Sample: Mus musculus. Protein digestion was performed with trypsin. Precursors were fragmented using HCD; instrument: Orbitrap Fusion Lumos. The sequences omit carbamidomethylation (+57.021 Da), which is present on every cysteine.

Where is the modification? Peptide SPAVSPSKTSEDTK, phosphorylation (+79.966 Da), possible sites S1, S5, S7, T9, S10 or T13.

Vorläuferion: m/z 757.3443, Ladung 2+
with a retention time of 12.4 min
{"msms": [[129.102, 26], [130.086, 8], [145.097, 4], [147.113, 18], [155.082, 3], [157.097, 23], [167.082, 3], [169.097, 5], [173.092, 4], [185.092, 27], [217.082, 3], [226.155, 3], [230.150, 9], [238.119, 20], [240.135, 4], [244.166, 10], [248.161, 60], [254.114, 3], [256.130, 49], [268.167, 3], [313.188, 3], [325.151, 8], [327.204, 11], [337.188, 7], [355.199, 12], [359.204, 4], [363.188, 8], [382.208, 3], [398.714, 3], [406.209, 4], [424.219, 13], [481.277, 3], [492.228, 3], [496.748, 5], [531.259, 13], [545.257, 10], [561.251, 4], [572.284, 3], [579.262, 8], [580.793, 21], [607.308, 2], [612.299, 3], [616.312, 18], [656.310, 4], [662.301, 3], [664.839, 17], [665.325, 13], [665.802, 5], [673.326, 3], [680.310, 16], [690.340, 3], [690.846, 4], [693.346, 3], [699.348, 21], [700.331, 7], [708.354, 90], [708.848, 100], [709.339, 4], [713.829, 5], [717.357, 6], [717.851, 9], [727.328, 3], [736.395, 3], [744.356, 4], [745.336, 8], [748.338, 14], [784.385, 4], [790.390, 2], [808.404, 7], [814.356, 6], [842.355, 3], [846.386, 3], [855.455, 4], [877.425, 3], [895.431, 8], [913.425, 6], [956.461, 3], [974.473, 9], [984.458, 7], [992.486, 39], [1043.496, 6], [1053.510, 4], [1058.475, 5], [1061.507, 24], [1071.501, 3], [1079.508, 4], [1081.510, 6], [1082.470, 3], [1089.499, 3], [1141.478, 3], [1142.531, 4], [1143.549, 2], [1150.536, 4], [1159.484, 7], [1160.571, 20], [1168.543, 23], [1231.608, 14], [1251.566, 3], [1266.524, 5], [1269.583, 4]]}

Site = S5; peptide = SPAVS(ph)PSKTSEDTK. Putting the modification on S5 matches y9++ at 496.748, y8 at 895.431 and y9 at 992.486; putting it on S7 does not. A fit to b2 at 185.092, b3 at 256.130 and b4 at 355.199 is obtained with S5 and not with S1. Placement on S5 fits y6 at 680.310, y8 at 895.431 and y9 at 992.486; placement on T9 does not.

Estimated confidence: 99%
Marked peaks:
ion	m/z
y1-H2O	129.102
y1-NH3	130.086
y1	147.113
a2	157.097
b2-H2O	167.082
int. PA	169.097
b2	185.092
int. SE	217.082
y2-H2O	230.150
b3-H2O	238.119
y2	248.161
b3	256.130
int. PAV	268.167
int. PSK	313.188
a4	327.204
b4-H2O	337.188
b4	355.199
y3	363.188
b5-H3PO4	424.219
y4	492.228
y9++	496.748
y10-H3PO4++	531.259
y5-H2O	561.251
y5	579.262
y11-H3PO4++	580.793
y12-H3PO4++	616.312
y6-H2O	662.301
y13-H3PO4++	664.839
y6	680.310
precursor-H3PO4++	708.354
y13++	713.829
b8-H3PO4	736.395
precursor-H2O++	748.338
y7-H2O	790.390
y7	808.404
y8-H2O	877.425
y8	895.431
y9-H2O	974.473
y9	992.486
y10-H3PO4	1061.507
y10-H2O	1141.478
y10	1159.484
y11-H3PO4	1160.571
b12-H3PO4	1168.543
y12-H3PO4	1231.608
b12	1266.524
b13-H3PO4	1269.583